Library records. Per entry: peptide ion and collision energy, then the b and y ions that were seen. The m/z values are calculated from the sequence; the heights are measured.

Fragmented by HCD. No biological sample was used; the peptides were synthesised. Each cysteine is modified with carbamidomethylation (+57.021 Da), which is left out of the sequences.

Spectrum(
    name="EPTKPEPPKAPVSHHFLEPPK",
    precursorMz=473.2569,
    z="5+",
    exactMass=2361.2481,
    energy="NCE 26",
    mass_to_charge=np.array([341.218, 560.979, 546.285, 470.261, 244.166, 528.628, 739.388, 644.346, 434.240, 636.344, 636.353, 171.113, 429.900, 227.103, 502.769, 502.774, 679.864, 679.869, 730.413, 147.113, 595.819, 583.345, 867.472, 586.819, 453.579, 453.582, 792.438, 364.526, 743.912, 538.293, 840.965, 496.277, 365.710, 876.446, 335.515, 335.519, 553.298, 397.549, 679.042, 456.245]),
    ab=np.array([100, 65, 42, 37, 29, 27, 23, 20, 16, 15, 15, 14, 14, 14, 14, 14, 10, 10, 10, 8, 8, 7, 6, 4, 4, 4, 4, 4, 4, 3, 2, 2, 2, 2, 1, 1, 1, 1, 1, 1]),
    label=["y(3)", "y(15)+++", "y(9)++", "y(4)", "y(2)", "y(14)+++", "b(20)+++", "y(11)++", "y(7)++", "y(17)+++", "b(12)++", "y(3)++", "y(11)+++", "b(2)", "y(8)++", "b(9)++", "y(12)++", "b(13)++", "y(6)", "y(1)", "y(10)++", "y(5)", "y(7)", "b(11)++", "y(12)+++", "b(13)+++", "y(14)++", "y(9)+++", "y(13)++", "b(10)++", "y(15)++", "y(13)+++", "y(6)++", "b(8)", "y(8)+++", "b(9)+++", "b(5)", "y(10)+++", "y(18)+++", "b(4)"]
)

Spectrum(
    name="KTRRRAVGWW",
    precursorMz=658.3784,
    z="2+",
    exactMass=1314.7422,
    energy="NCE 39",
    mass_to_charge=np.array([205.097, 556.333, 774.405, 463.294, 391.176, 349.730, 386.251, 930.506]),
    ab=np.array([100, 62, 42, 29, 21, 21, 20, 17]),
    label=["y(1)", "b(9)++", "y(6)", "b(8)++", "y(2)", "b(5)++", "b(3)", "y(7)"]
)

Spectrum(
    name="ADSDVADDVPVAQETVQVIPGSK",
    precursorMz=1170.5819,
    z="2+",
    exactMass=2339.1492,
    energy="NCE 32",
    mass_to_charge=np.array([388.219, 1452.806, 488.199, 501.303, 389.130, 789.290, 728.430, 888.358, 559.236, 1256.684, 674.263, 291.166, 600.372, 234.145, 187.071, 928.546, 1185.647, 1057.589, 827.499, 726.906, 1551.874, 274.103, 1781.928, 1852.965, 1666.901, 1355.753, 985.411, 147.113, 1084.479, 1155.516, 776.441, 1513.665, 1283.575]),
    ab=np.array([100, 38, 21, 18, 17, 15, 9, 8, 7, 7, 5, 5, 5, 4, 4, 4, 3, 3, 3, 2, 2, 2, 1, 1, 1, 1, 1, 1, 1, 1, 1, 1, 1]),
    label=["y(4)", "y(14)", "b(5)", "y(5)", "b(4)", "b(8)", "y(7)", "b(9)", "b(6)", "y(12)", "b(7)", "y(3)", "y(6)", "y(2)", "b(2)", "y(9)", "y(11)", "y(10)", "y(8)", "y(14)++", "y(15)", "b(3)", "y(17)", "y(18)", "y(16)", "y(13)", "b(10)", "y(1)", "b(11)", "b(12)", "y(15)++", "b(15)", "b(13)"]
)

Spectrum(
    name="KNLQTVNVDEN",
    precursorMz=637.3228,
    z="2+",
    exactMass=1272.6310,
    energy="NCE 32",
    mass_to_charge=np.array([133.061, 1012.542, 684.404, 798.447, 897.515, 377.130, 585.336, 484.288, 262.103, 1141.585, 356.229, 449.261, 590.242, 243.145, 399.727, 476.199, 293.171, 342.706]),
    ab=np.array([100, 48, 42, 41, 31, 21, 18, 17, 13, 13, 10, 9, 7, 7, 5, 4, 3, 2]),
    label=["y(1)", "b(9)", "b(6)", "b(7)", "b(8)", "y(3)", "b(5)", "b(4)", "y(2)", "b(10)", "b(3)", "b(8)++", "y(5)", "b(2)", "b(7)++", "y(4)", "b(5)++", "b(6)++"]
)

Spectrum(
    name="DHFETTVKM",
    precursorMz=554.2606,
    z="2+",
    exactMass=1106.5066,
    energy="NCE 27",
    mass_to_charge=np.array([253.093, 855.428, 278.153, 830.368, 731.299, 400.162, 708.360, 496.747, 529.204, 150.058, 630.252, 579.317, 377.222, 479.735, 478.269, 958.463]),
    ab=np.array([100, 68, 57, 35, 28, 24, 23, 22, 19, 14, 12, 9, 7, 6, 5, 3]),
    label=["b(2)", "y(7)", "y(2)", "b(7)", "b(6)", "b(3)", "y(6)", "y(8)++", "b(4)", "y(1)", "b(5)", "y(5)", "y(3)", "b(8)++", "y(4)", "b(8)"]
)